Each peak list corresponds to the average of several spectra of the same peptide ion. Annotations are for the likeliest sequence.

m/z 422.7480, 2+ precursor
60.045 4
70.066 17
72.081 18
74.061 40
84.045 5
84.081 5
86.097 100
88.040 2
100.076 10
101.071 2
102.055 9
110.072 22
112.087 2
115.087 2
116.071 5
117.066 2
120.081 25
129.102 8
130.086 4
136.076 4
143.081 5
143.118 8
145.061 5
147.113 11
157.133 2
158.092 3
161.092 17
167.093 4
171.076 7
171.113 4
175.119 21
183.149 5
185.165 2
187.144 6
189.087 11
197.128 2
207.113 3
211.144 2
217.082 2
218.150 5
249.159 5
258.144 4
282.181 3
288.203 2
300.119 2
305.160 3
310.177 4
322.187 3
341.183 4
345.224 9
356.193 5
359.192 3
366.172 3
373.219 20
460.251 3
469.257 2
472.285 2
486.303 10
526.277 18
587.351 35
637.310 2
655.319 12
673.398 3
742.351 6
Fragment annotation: y1 at 175.119; y3 at 373.219; y4 at 486.303; y5 at 587.351; b2 at 145.061; b3 at 258.144; b4 at 359.192; y1-NH3 at 158.092; y3-NH3 at 356.193; b4-H2O at 341.183; a1 at 60.045; a2 at 117.066; int(GI-CO) at 143.118; int(GI) at 171.113; int(LP-CO) at 183.149; int(LP) at 211.144; imm P at 70.066; imm T at 74.061; imm L/I at 86.097; imm R-NH3 at 112.087
Candidates, best first:
* SGITLPTR - confident, 99%
Chemical formula: C36H65N11O12; Bonds covered: 5 of 7; Order taken from the database: S1-G2, P6-T7

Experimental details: Species: Escherichia coli. Peptides were fragmented with HCD.